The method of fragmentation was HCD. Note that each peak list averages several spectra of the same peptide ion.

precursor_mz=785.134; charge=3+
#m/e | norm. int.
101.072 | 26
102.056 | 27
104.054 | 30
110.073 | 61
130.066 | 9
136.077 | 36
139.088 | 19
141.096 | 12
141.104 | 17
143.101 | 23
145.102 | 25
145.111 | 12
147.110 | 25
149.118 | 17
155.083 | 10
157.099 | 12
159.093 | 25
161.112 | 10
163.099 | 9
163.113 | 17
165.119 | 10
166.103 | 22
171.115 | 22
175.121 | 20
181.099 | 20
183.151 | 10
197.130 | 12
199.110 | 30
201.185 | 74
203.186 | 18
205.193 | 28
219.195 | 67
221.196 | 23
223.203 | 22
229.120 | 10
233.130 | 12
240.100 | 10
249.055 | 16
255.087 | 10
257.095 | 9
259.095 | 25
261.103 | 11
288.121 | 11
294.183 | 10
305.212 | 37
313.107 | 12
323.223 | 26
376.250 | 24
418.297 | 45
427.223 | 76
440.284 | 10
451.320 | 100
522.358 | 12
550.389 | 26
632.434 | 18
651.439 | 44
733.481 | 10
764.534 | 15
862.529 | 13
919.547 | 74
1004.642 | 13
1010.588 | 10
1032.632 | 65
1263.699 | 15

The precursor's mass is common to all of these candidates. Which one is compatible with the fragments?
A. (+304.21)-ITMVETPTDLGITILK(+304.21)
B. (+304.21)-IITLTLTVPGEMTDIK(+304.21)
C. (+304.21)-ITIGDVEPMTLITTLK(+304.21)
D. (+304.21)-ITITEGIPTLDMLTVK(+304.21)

The answer is D.

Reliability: very strong
Annotation: {"y1": 451.320, "int(PTLD)": 427.223, "b6": 919.547, "b7": 1032.632, "b1": 418.297, "y3": 651.439, "cleaved tag": 305.212, "imm. M": 104.054, "imm. E": 102.056, "y2": 550.389, "b3": 632.434, "y4": 764.534, "a7": 1004.642, "b5": 862.529, "int(TEG)": 288.121, "b4": 733.481, "y6": 1010.588}